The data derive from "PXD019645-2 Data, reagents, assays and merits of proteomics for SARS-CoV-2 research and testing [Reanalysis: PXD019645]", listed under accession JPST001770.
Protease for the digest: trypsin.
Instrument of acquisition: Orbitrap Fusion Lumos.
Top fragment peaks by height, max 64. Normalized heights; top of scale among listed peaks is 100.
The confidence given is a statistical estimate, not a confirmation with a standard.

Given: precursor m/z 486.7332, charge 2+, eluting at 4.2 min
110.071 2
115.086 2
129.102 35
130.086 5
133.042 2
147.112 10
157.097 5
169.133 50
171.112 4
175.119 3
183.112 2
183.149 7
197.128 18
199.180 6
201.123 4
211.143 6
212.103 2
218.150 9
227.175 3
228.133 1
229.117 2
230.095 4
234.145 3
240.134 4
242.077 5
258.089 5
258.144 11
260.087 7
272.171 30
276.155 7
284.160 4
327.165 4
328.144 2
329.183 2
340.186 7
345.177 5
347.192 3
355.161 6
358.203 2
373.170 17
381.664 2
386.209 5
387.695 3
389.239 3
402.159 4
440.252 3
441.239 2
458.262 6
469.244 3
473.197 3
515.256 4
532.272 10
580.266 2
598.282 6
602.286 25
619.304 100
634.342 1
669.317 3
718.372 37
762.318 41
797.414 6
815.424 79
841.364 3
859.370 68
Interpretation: LPC[Carbamidomethyl]SENPR
Confidence in the match: confident
Lower-ranked matches: none found
Calculated mass: 971.4495 Da
Mass error: +2.4 ppm
Intensity explained: 27%
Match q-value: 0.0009
Measured neutral mass: 971.452 Da
Identified fragments:
110.071 2 unknown
115.086 2 unknown
129.102 35 unknown
130.086 5 unknown
133.042 2 imm(C(cam))
147.112 10 unknown
157.097 5 unknown
169.133 50 unknown
171.112 4 unknown
175.119 3 y1
183.112 2 unknown
183.149 7 a2
197.128 18 unknown
199.180 6 unknown
201.123 4 unknown
211.143 6 b2
212.103 2 unknown
218.150 9 unknown
227.175 3 unknown
228.133 1 unknown
229.117 2 unknown
230.095 4 unknown
234.145 3 unknown
240.134 4 unknown
242.077 5 unknown
258.089 5 unknown
258.144 11 unknown
260.087 7 unknown
272.171 30 y2
276.155 7 unknown
284.160 4 unknown
327.165 4 unknown
328.144 2 unknown
329.183 2 unknown
340.186 7 unknown
345.177 5 unknown
347.192 3 unknown
355.161 6 unknown
358.203 2 unknown
373.170 17 unknown
381.664 2 y6^2
386.209 5 unknown
387.695 3 unknown
389.239 3 unknown
402.159 4 unknown
440.252 3 unknown
441.239 2 unknown
458.262 6 unknown
469.244 3 unknown
473.197 3 unknown
515.256 4 y4
532.272 10 unknown
580.266 2 unknown
598.282 6 unknown
602.286 25 y5
619.304 100 unknown
634.342 1 unknown
669.317 3 unknown
718.372 37 unknown
762.318 41 y6
797.414 6 unknown
815.424 79 unknown
841.364 3 y7-H2O
859.370 68 y7
Probable co-eluting peptide: GVPVSGQEAK, 2+, precursor 486.26. Ions: y1 147.112, b2 157.097, y2 218.150, y3 347.192, b5 440.252, y5 532.272, y6 619.304, y7 718.372, y8 815.424